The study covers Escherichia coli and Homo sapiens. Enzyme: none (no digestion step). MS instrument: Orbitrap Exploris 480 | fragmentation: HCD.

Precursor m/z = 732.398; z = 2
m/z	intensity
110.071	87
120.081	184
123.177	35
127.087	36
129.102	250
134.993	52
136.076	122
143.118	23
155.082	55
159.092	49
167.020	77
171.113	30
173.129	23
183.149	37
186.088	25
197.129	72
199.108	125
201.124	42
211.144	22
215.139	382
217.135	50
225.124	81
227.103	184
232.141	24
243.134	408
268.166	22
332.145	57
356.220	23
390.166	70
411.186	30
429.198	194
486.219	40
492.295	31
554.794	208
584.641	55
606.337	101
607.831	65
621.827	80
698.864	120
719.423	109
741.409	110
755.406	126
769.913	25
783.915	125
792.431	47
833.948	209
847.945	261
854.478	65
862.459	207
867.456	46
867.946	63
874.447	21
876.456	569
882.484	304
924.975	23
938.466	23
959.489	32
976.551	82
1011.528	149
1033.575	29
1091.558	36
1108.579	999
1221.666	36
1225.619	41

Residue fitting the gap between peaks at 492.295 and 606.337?
The step is 114.042; asparagine (N) has residue mass 114.043 and matches it.

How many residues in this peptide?
Residue count: 12.

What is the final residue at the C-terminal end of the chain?
G, glycine.

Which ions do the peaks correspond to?
232.14 is y2, 492.30 is y4, 606.34 is y5, 719.42 is y6, 882.48 is y7, 1011.53 is y8, 1108.58 is y9, 554.79 is y9^2+, 1221.67 is y10, 243.13 is b2, 356.22 is b3, 1091.56 is y9-NH3, 225.12 is b2-H2O, 215.14 is a2, 183.15 is internal IP-CO, 199.11 is internal PE-CO, 211.14 is internal IP, 227.10 is internal PE, 390.17 is internal PEY, 120.08 is imm F, 136.08 is imm Y

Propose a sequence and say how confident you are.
{"ELIPEYLNFIRG": "secure"}

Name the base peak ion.
Ion: y9. m/z: 1108.579. Corresponds to the last 9 residues (PEYLNFIRG), charge 1+.

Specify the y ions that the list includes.
y2, y4, y5, y6, y7, y8, y9 and y10.

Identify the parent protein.
Putative heat shock protein HSP 90-alpha A4 (HSP90AA4P, Q58FG1, Homo sapiens), residues 180 to 191 (not unique: other genes encoding it, 2).

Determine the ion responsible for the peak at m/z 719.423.
Assignment for m/z 719.423: y6, i.e. the last 6 residues (LNFIRG), charge 1+.